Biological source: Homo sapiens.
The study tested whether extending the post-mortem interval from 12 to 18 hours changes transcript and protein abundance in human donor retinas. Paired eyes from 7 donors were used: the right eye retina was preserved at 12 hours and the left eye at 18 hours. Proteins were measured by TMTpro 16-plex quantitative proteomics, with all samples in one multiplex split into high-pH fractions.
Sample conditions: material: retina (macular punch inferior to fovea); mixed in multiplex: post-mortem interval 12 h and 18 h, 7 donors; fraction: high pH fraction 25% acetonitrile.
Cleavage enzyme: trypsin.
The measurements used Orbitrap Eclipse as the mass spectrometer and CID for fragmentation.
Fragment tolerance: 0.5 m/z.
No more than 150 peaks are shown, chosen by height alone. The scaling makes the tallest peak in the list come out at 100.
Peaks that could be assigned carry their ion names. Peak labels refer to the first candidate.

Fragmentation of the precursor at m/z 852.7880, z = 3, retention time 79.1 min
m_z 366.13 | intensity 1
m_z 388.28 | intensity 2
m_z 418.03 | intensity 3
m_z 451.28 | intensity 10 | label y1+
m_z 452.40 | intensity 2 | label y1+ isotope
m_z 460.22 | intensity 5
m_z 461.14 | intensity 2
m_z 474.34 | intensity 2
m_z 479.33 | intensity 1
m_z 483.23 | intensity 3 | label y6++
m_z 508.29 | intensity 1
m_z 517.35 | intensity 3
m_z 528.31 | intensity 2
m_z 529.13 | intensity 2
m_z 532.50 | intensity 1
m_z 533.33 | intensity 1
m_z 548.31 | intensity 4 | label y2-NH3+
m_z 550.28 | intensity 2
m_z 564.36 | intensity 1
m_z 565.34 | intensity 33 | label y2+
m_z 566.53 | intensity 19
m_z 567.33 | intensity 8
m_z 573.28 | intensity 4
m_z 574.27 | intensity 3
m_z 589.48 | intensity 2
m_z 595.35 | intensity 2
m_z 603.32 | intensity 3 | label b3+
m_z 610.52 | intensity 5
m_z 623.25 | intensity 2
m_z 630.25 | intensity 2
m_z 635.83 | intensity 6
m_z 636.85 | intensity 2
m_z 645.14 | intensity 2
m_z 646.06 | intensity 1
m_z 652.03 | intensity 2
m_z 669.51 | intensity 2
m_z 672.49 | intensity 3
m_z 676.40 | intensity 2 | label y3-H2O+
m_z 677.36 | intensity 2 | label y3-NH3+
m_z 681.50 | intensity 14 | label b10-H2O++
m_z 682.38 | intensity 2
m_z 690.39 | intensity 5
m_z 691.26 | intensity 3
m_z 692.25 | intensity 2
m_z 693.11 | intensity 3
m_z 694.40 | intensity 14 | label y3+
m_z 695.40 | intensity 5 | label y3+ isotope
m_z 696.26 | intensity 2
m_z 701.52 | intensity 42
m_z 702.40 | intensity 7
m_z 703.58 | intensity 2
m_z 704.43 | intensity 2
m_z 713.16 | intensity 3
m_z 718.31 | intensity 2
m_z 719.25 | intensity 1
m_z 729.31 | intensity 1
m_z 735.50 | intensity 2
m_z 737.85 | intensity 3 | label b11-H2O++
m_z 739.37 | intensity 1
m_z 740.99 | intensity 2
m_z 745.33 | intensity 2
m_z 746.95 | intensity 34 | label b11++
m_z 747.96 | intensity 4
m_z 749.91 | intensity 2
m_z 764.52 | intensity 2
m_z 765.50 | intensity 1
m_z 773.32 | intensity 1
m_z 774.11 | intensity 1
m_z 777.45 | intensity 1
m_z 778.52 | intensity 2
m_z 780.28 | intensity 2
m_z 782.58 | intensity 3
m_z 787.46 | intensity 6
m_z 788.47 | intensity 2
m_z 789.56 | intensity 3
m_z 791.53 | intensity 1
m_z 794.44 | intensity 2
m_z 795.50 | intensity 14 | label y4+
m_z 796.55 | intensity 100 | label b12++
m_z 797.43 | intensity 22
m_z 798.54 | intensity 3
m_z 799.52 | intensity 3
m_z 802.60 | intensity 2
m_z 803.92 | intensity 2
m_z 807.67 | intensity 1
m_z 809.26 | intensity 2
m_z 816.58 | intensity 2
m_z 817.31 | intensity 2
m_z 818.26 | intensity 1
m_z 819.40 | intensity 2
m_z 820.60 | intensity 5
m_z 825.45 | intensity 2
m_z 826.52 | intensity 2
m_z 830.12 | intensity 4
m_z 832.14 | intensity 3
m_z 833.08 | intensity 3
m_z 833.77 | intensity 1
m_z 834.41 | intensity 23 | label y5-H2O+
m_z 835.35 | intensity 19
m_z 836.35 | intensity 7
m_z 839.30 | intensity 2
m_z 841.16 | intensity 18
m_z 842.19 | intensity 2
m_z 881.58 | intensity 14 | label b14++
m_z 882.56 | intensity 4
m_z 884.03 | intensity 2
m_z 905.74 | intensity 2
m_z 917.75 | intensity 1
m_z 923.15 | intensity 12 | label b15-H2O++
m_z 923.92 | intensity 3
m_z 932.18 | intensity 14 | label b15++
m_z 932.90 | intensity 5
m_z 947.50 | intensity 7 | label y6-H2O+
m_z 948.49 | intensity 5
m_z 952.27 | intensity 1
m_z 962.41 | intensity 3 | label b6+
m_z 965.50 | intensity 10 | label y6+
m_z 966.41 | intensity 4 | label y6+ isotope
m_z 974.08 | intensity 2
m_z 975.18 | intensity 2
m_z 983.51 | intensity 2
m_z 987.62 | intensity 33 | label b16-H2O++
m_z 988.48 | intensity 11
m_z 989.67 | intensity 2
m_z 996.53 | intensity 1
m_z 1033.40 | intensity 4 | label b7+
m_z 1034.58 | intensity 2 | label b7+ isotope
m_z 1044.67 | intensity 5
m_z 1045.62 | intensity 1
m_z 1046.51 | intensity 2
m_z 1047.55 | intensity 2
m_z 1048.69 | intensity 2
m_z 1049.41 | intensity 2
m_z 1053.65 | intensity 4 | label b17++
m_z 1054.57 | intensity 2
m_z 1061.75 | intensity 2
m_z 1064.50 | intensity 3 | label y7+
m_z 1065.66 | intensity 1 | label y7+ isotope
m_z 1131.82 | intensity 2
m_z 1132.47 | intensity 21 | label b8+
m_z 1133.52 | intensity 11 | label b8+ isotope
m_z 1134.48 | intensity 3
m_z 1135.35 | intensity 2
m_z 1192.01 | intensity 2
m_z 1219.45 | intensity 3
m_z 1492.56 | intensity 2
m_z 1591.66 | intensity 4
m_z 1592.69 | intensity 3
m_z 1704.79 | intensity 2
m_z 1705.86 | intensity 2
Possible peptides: {"(tmtpro)-NLADEDAVSC(cam)LVLGTENK(tmtpro)": "almost certain"}
PTMs: a TMTpro tag on the N-terminus, carbamidomethylation on C10 and a TMTpro tag on K18 | Formula: C96[13C]14H184N24[15N]4O38S | Theoretical neutral mass: 2555.3398 Da | Precursor mass error: +0.9 ppm | Share of listed intensity explained: 50% | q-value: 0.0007 | Source protein: BBSome complex member BBS1 (BBS1, Q8NFJ9) | Protein positions: 209-226 | Residues whose order the peaks leave open: N1-A3, D4-D6, S9-L11, L13-G14